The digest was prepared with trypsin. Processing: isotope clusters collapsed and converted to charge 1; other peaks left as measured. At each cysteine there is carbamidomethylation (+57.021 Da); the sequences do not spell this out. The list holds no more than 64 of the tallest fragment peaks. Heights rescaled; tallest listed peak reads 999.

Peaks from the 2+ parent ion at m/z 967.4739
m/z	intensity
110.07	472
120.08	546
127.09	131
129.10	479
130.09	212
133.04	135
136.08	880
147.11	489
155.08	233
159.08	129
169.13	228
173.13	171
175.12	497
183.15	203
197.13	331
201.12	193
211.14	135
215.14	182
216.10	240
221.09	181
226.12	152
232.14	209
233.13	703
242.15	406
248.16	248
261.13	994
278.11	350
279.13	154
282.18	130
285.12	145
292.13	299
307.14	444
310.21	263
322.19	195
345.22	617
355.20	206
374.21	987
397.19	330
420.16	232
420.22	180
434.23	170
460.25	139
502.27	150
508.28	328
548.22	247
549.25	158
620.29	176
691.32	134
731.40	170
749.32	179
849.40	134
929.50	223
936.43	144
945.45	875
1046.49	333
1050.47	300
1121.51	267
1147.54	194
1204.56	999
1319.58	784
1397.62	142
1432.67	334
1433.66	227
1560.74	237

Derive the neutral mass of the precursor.
Mass (neutral) 1932.933 Da, computed as (m/z − 1.00728) × 2.

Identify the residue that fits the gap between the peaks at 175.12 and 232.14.
A gap of 57.02 fits glycine (G), residue mass 57.02.

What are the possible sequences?
M[+15.9949]LLQLDGTTPVCEDIGR
Confidence in the match: confident

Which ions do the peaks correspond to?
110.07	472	none
120.08	546	none
127.09	131	none
129.10	479	none
130.09	212	none
133.04	135	imm C(cam)
136.08	880	none
147.11	489	none
155.08	233	none
159.08	129	int GT
169.13	228	none
173.13	171	none
175.12	497	y1
183.15	203	none
197.13	331	b2-CH4SO
201.12	193	none
211.14	135	none
215.14	182	none
216.10	240	none
221.09	181	none
226.12	152	none
232.14	209	y2
233.13	703	a2
242.15	406	int LQ
248.16	248	none
261.13	994	b2
278.11	350	none
279.13	154	none
282.18	130	none
285.12	145	none
292.13	299	none
307.14	444	none
310.21	263	b3-CH4SO
322.19	195	none
345.22	617	y3
355.20	206	none
374.21	987	b3
397.19	330	none
420.16	232	none
420.22	180	none
434.23	170	none
460.25	139	y4
502.27	150	b4
508.28	328	none
548.22	247	none
549.25	158	none
620.29	176	none
691.32	134	none
731.40	170	none
749.32	179	y6
849.40	134	none
929.50	223	none
936.43	144	none
945.45	875	y8
1046.49	333	y9
1050.47	300	none
1121.51	267	none
1147.54	194	y10
1204.56	999	y11
1319.58	784	y12
1397.62	142	none
1432.67	334	y13
1433.66	227	none
1560.74	237	y14

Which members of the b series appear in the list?
b2, b3 and b4.

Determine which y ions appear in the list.
y1, y2, y3, y4, y6, y8, y9, y10, y11, y12, y13 and y14.

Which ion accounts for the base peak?
The peak at m/z 1204.56 is y11: the last 11 residues (GTTPVCEDIGR), charge 1+.